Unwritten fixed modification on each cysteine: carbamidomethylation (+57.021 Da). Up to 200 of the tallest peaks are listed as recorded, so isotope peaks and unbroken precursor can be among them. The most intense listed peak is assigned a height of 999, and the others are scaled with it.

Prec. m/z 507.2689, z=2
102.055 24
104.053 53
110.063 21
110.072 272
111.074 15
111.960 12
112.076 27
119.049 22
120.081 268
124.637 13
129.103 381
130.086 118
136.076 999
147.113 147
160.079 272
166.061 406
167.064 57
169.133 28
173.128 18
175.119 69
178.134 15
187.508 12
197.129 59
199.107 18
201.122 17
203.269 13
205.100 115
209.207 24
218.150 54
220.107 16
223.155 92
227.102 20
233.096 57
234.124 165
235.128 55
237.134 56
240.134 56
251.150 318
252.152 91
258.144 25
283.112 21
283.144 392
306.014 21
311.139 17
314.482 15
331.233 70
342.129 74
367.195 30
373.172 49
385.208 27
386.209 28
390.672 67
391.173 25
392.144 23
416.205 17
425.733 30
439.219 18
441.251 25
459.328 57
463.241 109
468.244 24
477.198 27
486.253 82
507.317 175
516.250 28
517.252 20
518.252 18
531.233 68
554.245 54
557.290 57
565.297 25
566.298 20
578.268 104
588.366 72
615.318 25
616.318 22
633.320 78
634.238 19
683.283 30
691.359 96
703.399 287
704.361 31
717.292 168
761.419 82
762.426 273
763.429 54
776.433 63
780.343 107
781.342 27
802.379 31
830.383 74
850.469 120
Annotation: 147.113 (y1 +K), 218.150 (y2 +A), 331.233 (y3 +I), 459.328 (y4 +K), 588.366 (y5 +E), 703.399 (y6 +D), 850.469 (y7 +F), 425.733 (y7 2+), 311.139 (b2 +YF), 129.103 (y1-H2O), 130.086 (y1-NH3), 201.122 (y2-NH3), 283.144 (a2), 373.172 (int DEK), 392.144 (int FDE), 486.253 (int DEKI), 102.055 (E immonium), 120.081 (F immonium), 136.076 (Y immonium)
First choice: YFDEKIAK
Probability: 99%
Elemental formula: C48H72N10O14
Calculated mass: 1012.5229 Da
Mass error: +0.3 ppm
Explained intensity: 40%
From protein: D-beta-hydroxybutyrate dehydrogenase, mitochondrial (BDH1, Q02338)
Location: 276-283
Measured neutral mass: 1012.523 Da
Residues whose order the peaks leave open: none
Looks chimeric with: RCVDEGLLDCKR, 3+, precursor 507.58. Ions: 175.119 (y1), 416.205 (b3), 463.241 (y3), 531.233 (b4), 578.268 (y4), 691.359 (y5), 830.383 (b7)

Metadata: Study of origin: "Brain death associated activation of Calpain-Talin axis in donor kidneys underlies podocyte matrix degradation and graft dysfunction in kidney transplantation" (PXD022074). The biological material was derived from Homo sapiens. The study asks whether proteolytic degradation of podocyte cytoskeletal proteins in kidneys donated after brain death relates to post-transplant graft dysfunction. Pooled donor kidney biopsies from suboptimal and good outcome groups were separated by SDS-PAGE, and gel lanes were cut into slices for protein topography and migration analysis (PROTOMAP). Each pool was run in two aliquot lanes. Sample details: run type: fraction series; material: kidney cortex biopsy, pooled; fraction: gel slice 17. The protease used was trypsin. The experiment used Q Exactive HF as its mass spectrometer.